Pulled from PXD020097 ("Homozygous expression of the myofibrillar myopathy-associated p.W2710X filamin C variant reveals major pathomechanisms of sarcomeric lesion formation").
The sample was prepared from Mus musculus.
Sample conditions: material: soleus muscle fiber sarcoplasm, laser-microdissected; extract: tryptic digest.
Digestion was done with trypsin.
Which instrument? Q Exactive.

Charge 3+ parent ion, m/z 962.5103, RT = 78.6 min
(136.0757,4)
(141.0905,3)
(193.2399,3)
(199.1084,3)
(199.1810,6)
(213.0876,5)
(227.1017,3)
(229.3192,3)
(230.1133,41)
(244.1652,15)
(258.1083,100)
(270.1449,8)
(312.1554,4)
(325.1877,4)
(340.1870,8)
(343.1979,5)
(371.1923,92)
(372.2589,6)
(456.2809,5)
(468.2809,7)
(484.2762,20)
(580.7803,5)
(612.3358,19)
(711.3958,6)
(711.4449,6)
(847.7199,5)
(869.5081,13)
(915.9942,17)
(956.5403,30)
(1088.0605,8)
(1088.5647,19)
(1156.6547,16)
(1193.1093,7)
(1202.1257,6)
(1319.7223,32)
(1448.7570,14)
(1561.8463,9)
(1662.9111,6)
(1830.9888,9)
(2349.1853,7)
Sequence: [Carbamidomethyl]-AELIQVTAGDPATLEYTVSGTPELKPK
Confidence: 0.75
Peak annotations:
244.1652 y2
372.2589 y3
711.4449 y6
869.5081 y8
956.5403 y9
1156.6547 y11
1319.7223 y12
1448.7570 y13
1561.8463 y14
1830.9888 y17
915.9942 y17(2+)
1088.0605 y21(2+)
258.1083 b2
371.1923 b3
484.2762 b4
612.3358 b5
711.3958 b6
1193.1093 y23-NH3(2+)
230.1133 a2
343.1979 a3
456.2809 a4
199.1084 int(TP)
213.0876 int(DP)
227.1017 int(PE)
270.1449 int(PAT)
340.1870 int(PEL)
468.2809 int(PELK)
136.0757 imm. Y
1088.5647 y21(2+) iso1